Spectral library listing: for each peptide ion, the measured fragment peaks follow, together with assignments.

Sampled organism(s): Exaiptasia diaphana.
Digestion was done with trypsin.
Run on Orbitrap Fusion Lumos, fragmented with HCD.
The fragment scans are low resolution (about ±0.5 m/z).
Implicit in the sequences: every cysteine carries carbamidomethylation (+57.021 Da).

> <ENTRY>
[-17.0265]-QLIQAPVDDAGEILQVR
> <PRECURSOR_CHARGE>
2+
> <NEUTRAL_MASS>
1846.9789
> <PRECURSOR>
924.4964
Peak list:
    120.1 9.6%
    129.2 9.2%
    130.1 8.7%
    143.1 12.5%
    169.1 14.2%
    171.1 9.8%
    175.1 18.5% [y1]
    200.1 11.2%
    242.2 29.1%
    274.2 11.1% [y2]
    300.2 11.3%
    310.3 12.3% [a3]
    312.2 8.9%
    338.2 31.4% [b3]
    355.2 16.2%
    402.3 14.2% [y3]
    427.2 11.3%
    437.2 9.0%
    438.2 9.2% [a4]
    466.3 30.3% [b4]
    467.3 9.0% [b4 13C]
    498.3 10.5% [y4-17]
    515.4 19.9% [y4]
    537.4 27.1% [b5]
    538.4 10.0% [b5 13C]
    628.4 16.8% [y5]
    656.5 21.4% [y12(2+)]
    684.3 10.8%
    814.5 21.7% [y7]
    815.5 10.5% [y7 13C]
    885.6 25.7% [y8]
    886.6 13.1% [y8 13C]
    1000.6 23.2% [y9]
    1001.6 11.7% [y9 13C]
    1115.6 32.4% [y10]
    1116.6 15.4% [y10 13C]
    1311.7 100.0% [y12]
    1312.7 66.2% [y12 13C]
    1313.8 22.2%
    1382.8 13.5% [y13]
Match probability: 99%

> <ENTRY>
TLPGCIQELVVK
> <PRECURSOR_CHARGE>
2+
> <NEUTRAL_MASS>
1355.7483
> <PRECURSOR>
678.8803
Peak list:
    120.1 36.1%
    129.1 47.7% [y1-18]
    130.1 25.8%
    136.1 49.2%
    143.2 15.2%
    147.1 22.7% [y1]
    157.1 15.6%
    159.1 30.7%
    175.2 22.4%
    185.2 16.3%
    187.2 54.1% [a2]
    199.2 17.7%
    201.2 16.4%
    215.2 17.4% [b2]
    217.1 19.2%
    243.1 14.7%
    244.2 23.2%
    245.1 13.9%
    246.2 16.6% [y2]
    315.2 15.7%
    473.3 17.9%
    514.3 16.7% [y9-18(2+)]
    537.4 21.3%
    538.4 16.3%
    572.1 100.0% [y10(2+)]
    583.4 17.4%
    602.4 13.0%
    628.4 13.9% [y11(2+)]
    685.3 17.6%
    689.5 30.2%
    699.4 17.9%
    715.4 15.4% [y6]
    770.5 13.9% [b7]
    798.5 13.3%
    859.5 16.6%
    897.5 20.0%
    898.5 15.7%
    1045.6 19.6% [y9]
    1142.7 28.2% [y10]
    1143.7 15.5% [y10 13C]
Match probability: 99%

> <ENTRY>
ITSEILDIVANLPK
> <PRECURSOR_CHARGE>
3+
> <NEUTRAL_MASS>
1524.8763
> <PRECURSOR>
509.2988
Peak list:
    120.1 33.2%
    129.1 19.9% [y1-18]
    130.1 18.8%
    136.1 19.3%
    185.1 18.2%
    187.1 23.7% [a2]
    201.1 37.4%
    215.2 24.6% [b2]
    217.1 19.3%
    229.1 18.4%
    244.2 70.0% [y2]
    245.2 18.9%
    285.2 22.4%
    318.2 15.4%
    330.2 20.4%
    342.2 20.9%
    357.3 19.4% [y3]
    370.3 15.7%
    413.2 23.0% [b4-18]
    425.2 17.9%
    431.3 51.8% [b4]
    432.3 18.8% [b4 13C]
    471.3 25.7% [y4]
    473.3 17.7%
    481.3 19.9%
    491.2 52.4%
    492.3 24.5%
    500.8 17.9%
    516.3 20.9% [a5]
    526.4 20.5% [b5-18]
    542.4 94.1% [y5]
    543.4 31.9% [y5 13C]
    544.3 44.2% [b5]
    545.3 20.6% [b5 13C]
    641.5 100.0% [y6]
    642.4 32.4% [y6 13C]
    659.3 19.3%
    754.5 32.6% [y7]
    772.5 38.5% [b7]
    869.6 27.2% [y8]
Match probability: 99%